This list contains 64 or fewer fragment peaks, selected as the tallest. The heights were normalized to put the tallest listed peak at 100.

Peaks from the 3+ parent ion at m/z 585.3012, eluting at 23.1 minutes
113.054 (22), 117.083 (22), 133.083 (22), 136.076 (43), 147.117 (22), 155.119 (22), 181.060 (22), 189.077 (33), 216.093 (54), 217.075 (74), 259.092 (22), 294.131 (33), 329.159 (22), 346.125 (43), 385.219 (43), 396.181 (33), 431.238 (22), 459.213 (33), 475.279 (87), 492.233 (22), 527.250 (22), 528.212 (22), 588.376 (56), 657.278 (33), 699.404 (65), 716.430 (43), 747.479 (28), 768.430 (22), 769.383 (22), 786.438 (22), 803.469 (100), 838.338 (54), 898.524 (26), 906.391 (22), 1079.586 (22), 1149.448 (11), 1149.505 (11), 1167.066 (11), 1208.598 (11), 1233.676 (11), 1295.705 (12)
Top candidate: SEEISEYLSQITNLK [0.99]
PTMs: none
Cleavages seen: 7 of 14
Measured neutral mass: 1752.882 Da
Stretches of unproven order: S1-E3, S5-Y7, T12-K15
Peaks accounted for:
y4 475.279
y5 588.376
y6 716.430
y7 803.469
y11 1295.705
b3 346.125
b4 459.213
b7 838.338
y6-NH3 699.404
y7-NH3 786.438
y8-H2O 898.524
b6-H2O 657.278
b10-NH3 1149.505
internal-EE 259.092
Y immonium 136.076

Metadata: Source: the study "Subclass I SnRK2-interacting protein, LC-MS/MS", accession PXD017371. Sample species: Arabidopsis thaliana. Subclass I SnRK2-GFP or GFP-only expressing Arabidopsis seedlings were treated with mannitol and immunoprecipitated with anti-GFP beads to find interacting proteins. Identified by LC-MS/MS, with GFP-only plants as the control for nonspecific binders. Experimental condition: material: seedlings, GFP immunoprecipitate; extract: anti-GFP co-immunoprecipitation. Proteolysis was carried out with trypsin. Data were collected on TripleTOF 5600.